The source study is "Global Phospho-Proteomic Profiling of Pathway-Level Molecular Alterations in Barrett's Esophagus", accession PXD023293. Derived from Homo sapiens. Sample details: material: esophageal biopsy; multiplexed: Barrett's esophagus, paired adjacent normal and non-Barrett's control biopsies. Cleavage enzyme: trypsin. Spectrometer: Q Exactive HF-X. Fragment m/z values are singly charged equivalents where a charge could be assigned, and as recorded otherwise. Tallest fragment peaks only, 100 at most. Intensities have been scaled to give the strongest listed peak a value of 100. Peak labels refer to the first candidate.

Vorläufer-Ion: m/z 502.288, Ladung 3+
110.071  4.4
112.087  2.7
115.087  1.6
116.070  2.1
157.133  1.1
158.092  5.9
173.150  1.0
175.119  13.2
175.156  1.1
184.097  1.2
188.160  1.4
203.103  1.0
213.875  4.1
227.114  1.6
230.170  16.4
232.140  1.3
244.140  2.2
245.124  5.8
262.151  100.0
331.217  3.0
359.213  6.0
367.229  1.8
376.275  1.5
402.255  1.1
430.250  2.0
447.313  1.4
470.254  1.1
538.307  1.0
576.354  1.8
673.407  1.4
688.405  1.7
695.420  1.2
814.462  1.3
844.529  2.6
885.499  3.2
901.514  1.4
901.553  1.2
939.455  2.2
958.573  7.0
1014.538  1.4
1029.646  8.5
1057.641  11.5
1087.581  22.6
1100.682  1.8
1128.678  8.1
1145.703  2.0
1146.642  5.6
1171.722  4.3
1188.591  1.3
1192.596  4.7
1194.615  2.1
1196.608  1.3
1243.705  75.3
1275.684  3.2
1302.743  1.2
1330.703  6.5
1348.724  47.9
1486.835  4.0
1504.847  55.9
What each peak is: 175.119 is y1, 262.151 is y2, 538.307 is y9++, 1146.642 is y10, 359.213 is b1, 430.250 is b2, 844.529 is b4, 901.553 is b5, 958.573 is b6, 1057.641 is b7, 1128.678 is b8, 1243.705 is b9, 158.092 is y1-NH3, 244.140 is y2-H2O, 245.124 is y2-NH3, 331.217 is a1, 402.255 is a2, 1029.646 is a7, 1100.682 is a8, 1504.847 is prec, 112.087 is immonium R-NH3, 230.170 is tag ion
Interpretation: [+229.1629]-EAGK[+229.1629]GGVADSR
Estimated confidence: firm
Calculated mass: 1503.8411 Da
Intensity explained: 70%
Backbone bonds with an ion: 9 of 10
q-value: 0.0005
Protein match: Choline transporter-like protein 1 (SLC44A1, Q8WWI5)
Position in protein: 635-645
Protein's organism: Homo sapiens
Measured neutral mass: 1503.842 Da
Order not fixed by the main ion series: G3-K4